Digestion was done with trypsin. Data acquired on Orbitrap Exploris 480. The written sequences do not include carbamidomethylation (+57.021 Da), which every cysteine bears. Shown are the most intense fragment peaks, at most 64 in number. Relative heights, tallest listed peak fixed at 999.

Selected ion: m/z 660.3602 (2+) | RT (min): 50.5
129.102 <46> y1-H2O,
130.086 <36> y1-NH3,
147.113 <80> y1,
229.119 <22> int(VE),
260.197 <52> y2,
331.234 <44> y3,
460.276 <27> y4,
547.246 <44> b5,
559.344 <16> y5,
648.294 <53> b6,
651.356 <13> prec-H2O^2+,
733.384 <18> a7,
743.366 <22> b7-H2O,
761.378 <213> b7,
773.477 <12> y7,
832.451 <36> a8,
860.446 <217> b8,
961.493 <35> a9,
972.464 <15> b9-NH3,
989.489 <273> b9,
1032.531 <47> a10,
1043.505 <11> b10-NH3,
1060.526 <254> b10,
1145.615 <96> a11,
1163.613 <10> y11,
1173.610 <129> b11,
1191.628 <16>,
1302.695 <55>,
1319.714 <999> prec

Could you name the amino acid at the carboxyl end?
K = lysine.

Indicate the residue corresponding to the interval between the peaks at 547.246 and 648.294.
The interval measures 101.048 and matches threonine (T), residue mass 101.048.

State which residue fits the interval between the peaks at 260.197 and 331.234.
The separation is 71.037, consistent with alanine (A) at residue mass 71.037.

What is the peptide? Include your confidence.
RTSSDTIVEALK - 99%

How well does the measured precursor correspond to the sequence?
Calc. m/z 660.3619, error -2.6 ppm.

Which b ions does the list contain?
b5, b6, b7, b8, b9, b10 and b11.

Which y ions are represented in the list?
y1, y2, y3, y4, y5, y7 and y11.